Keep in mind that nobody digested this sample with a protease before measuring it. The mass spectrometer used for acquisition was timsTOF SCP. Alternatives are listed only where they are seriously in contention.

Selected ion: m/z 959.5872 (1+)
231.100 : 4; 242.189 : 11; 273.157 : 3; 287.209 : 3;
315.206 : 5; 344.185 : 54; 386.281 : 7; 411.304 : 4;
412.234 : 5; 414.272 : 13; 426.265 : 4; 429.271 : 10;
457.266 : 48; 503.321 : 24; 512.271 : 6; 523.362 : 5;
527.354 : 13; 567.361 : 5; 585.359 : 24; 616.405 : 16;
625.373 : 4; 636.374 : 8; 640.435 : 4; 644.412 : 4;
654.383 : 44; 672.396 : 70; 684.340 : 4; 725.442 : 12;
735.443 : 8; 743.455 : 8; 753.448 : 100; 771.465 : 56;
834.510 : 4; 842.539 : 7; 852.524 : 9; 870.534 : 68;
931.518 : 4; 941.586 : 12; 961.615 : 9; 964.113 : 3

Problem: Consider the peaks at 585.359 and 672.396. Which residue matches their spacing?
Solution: Between the peaks lies a gap of 87.037, matching serine (S), for which the residue mass is 87.032.

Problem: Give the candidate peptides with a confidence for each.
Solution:
- TEILKSVVA	99%

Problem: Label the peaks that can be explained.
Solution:
  753.448 b7-H2O
  672.396 b6
  870.534 b8
  771.465 b7
  344.185 b3
  457.266 b4
  654.383 b6-H2O
  585.359 b5
  503.321 y5
  616.405 y6
  414.272 int(KSVV)
  242.189 int(LK)
  429.271 a4
  852.524 b8-H2O
  842.539 a8
  315.206 int(KSV)
  231.100 b2

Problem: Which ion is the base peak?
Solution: The peak at m/z 753.448 belongs to b7-H2O, i.e. the first 7 residues (TEILKSV), charge 1+ after loss of water.

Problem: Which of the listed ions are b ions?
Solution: b2, b3, b4, b5, b6, b7 and b8.

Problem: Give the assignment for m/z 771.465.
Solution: m/z 771.465, ion b7, the first 7 residues (TEILKSV), charge 1+.

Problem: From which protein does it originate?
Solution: Prohibitin 1 (PHB1, P35232), residues 124 to 132.